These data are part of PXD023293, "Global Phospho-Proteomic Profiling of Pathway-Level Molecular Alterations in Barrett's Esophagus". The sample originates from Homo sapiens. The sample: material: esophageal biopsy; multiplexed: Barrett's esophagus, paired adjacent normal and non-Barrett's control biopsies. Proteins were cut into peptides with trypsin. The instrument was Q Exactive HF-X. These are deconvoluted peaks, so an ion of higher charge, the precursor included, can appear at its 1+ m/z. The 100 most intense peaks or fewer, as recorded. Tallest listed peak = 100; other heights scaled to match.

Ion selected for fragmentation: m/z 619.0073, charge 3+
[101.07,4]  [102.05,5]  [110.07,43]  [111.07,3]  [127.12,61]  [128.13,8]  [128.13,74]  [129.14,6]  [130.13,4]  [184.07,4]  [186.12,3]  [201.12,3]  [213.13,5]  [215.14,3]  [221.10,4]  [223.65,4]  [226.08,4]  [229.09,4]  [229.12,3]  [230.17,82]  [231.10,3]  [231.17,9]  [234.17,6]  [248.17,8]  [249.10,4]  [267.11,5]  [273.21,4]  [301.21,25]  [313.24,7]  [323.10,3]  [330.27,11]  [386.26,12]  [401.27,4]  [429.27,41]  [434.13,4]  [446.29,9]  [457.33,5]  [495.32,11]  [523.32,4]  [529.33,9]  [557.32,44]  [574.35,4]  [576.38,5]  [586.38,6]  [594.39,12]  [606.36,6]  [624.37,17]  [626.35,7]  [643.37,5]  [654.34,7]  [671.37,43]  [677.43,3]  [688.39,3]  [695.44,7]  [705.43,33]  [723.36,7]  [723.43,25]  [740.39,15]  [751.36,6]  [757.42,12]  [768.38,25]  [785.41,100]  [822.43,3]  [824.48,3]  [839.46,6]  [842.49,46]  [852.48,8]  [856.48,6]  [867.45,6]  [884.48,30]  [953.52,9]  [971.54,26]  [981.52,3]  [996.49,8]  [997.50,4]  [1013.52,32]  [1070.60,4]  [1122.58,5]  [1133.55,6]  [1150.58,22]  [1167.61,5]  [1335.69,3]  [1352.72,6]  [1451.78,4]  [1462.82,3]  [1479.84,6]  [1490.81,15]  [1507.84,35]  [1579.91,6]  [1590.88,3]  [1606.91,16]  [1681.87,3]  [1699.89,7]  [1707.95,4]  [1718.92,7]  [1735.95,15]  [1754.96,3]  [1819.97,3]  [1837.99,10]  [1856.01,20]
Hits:
#1 (tmt)-AQQNNVEHK(tmt)VET (prob. 0.99)
Mods: a TMT 6/10/11-plex tag on the N-terminus and a TMT 6/10/11-plex tag on K9; Calculated monoisotopic mass: 1854.0001 Da; Precursor mass error: -0.0 ppm; Bond coverage: 11 of 11; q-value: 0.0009; Protein: Small ribosomal subunit protein eS7 (RPS7, P62081); Position in protein: 161-172; Species: Homo sapiens; Neutral mass: 1854.000 Da; Order taken from the database: none
Fragment ions: y(4) = 705.43, y(5) = 842.49, y(6) = 971.54, y(7) = 1070.60, b(1) = 301.21, b(2) = 429.27, b(3) = 557.32, b(4) = 671.37, b(5) = 785.41, b(6) = 884.48, b(7) = 1013.52, b(8) = 1150.58, b(9) = 1507.84, b(10) = 1606.91, b(11) = 1735.95, y(1)-H2O = 102.05, y(2)-H2O = 231.10, y(5)-H2O = 824.48, y(6)-H2O = 953.52, b(4)-NH3 = 654.34, b(5)-NH3 = 768.38, b(6)-NH3 = 867.45, b(7)-NH3 = 996.49, b(8)-NH3 = 1133.55, b(9)-NH3 = 1490.81, b(11)-NH3 = 1718.92, a(1) = 273.21, a(2) = 401.27, a(3) = 529.33, a(4) = 643.37, a(5) = 757.42, a(6) = 856.48, a(8) = 1122.58, a(9) = 1479.84, a(11) = 1707.95, internal VE-CO = 201.12, internal NN = 229.09, internal VE = 229.12, internal EH-H2O = 249.10, internal EH = 267.11, internal K(tmt)V = 457.33, internal HK(tmt) = 495.32, internal K(tmt)VE = 586.38, internal HK(tmt)V = 594.39, internal EHK(tmt)-H2O = 606.36, internal EHK(tmt) = 624.37, internal VEHK(tmt) = 723.43, imm(Q) = 101.07, imm(H) = 110.07, whole tag = 230.17, reporter ion = 127.12, reporter ion = 128.13, reporter ion = 128.13, reporter ion = 129.14, reporter ion = 130.13, imm(H) 13C = 111.07, whole tag 13C = 231.17, b(7)-NH3 13C = 997.50